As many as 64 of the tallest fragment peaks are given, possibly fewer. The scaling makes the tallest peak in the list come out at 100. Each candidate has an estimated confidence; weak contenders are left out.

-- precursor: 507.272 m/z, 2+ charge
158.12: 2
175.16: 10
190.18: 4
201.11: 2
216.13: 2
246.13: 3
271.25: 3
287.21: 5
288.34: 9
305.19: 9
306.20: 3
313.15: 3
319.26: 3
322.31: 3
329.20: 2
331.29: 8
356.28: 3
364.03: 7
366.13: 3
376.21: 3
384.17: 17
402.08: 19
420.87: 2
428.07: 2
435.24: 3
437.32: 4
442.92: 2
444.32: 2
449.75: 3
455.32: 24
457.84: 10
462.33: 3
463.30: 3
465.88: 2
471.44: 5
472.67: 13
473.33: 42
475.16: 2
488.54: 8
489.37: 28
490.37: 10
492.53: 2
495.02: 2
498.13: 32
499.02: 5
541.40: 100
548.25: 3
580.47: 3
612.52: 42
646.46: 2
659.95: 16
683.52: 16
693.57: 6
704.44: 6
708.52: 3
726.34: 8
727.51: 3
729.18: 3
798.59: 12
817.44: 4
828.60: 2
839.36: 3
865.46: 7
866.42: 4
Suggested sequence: SGADAAPGVIR
Posterior probability: 99%
Elemental formula: C42H72N14O15
Share of listed intensity explained: 56%
Cleavages seen: 7 of 10
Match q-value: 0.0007
Source protein: Acyl transferase 9 (AT9, Q9LGQ6)
Protein's organism: Oryza sativa
Order not shown by the fragments: S1-A3, G8-V9
What each peak is: 175.16 is y1; 216.13 is b3; 288.34 is y2; 313.15 is b4-H2O; 331.29 is b4; 384.17 is b5-H2O; 444.32 is y4; 455.32 is b6-H2O; 473.33 is b6; 498.13 is p-H2O++; 541.40 is y5; 612.52 is y6; 683.52 is y7; 708.52 is b9-H2O; 798.59 is y8

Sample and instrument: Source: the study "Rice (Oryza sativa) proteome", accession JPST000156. In terms of species, the sample is from Oryza sativa. Recorded for this sample: material: undifferentiated cultured cells; extract: tryptic digest. The peptides come from proteins digested with trypsin. Instrument | LTQ Orbitrap. The fragment scans are low resolution (about ±0.5 m/z).